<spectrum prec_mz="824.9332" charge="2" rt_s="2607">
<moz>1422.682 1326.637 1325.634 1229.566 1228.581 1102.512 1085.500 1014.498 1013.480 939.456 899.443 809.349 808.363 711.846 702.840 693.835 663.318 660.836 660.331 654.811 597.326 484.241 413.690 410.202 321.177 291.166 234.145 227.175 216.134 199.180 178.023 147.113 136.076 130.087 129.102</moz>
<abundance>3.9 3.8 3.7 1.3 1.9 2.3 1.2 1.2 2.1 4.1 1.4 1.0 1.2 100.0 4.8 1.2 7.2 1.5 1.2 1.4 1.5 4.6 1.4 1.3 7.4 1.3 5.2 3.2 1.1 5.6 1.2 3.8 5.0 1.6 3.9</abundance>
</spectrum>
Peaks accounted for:
ion	m/z
y1-H2O	129.102
y1-NH3	130.087
imm. Y	136.076
y1	147.113
a2	199.180
y2-H2O	216.134
b2	227.175
y2	234.145
y3	321.177
PPSQ internal	410.202
y4	484.241
y5	597.326
y12-NH3^2+	654.811
y12^2+	663.318
y13-H2O^2+	702.840
y13^2+	711.846
y8	899.443
y11	1228.581
y12	1325.634
y12 M+1	1326.637
y13	1422.682
Candidate: LLPPSQNSNTLYSSK, probability 0.99
Modifications: none | Elemental formula: C72H117N19O25 | Precursor error: +3.1 ppm | Share of listed intensity explained: 88% | Bonds covered: 9 of 14 | Observed mass: 1647.852 Da | Residues whose order the peaks leave open: S5-N7, S8-T10

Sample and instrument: The sample comes from Homo sapiens. Sample details: method: Q Exactive, LC-MS/MS. Method used for fragmentation: HCD.